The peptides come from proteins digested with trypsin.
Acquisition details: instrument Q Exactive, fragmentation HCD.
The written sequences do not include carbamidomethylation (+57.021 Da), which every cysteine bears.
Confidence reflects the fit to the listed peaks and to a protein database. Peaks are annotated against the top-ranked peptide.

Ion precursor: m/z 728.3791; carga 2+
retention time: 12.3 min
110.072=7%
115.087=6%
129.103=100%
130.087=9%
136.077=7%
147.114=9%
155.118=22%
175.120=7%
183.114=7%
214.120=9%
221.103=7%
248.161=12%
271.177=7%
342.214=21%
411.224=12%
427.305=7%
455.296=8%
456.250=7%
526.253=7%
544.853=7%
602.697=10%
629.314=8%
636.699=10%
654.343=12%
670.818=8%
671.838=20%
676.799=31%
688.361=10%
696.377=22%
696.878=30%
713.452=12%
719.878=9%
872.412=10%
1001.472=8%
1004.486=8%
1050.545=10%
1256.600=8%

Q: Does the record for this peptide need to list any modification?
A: Yes, record oxidation on M8.

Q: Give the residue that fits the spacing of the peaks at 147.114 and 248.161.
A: Measured gap 101.047 versus residue mass 101.048: a match to threonine (T).

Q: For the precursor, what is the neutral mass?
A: The expression (m/z − 1.00728) × 2 evaluates to 1454.744 Da.

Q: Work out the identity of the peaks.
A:
mz,ion
147.114,y1
248.161,y2
411.224,y3
526.253,y4
654.343,y5
872.412,y7
1001.472,y8
1256.600,y11
271.177,b3
342.214,b4
455.296,b5
129.103,y1-18
130.087,y1-17
1050.545,y9-64
183.114,b2-17
427.305,a5
696.377,precursor-64(2+)
719.878,precursor-17(2+)
214.120,internal AAA
136.077,imm. Y
696.878,precursor-64(2+) 13C

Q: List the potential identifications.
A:
- KAAALEAM[Oxidation]KDYTK 99%

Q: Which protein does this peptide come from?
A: Stress-induced-phosphoprotein 1 (STIP1, P31948), residues 434 to 446.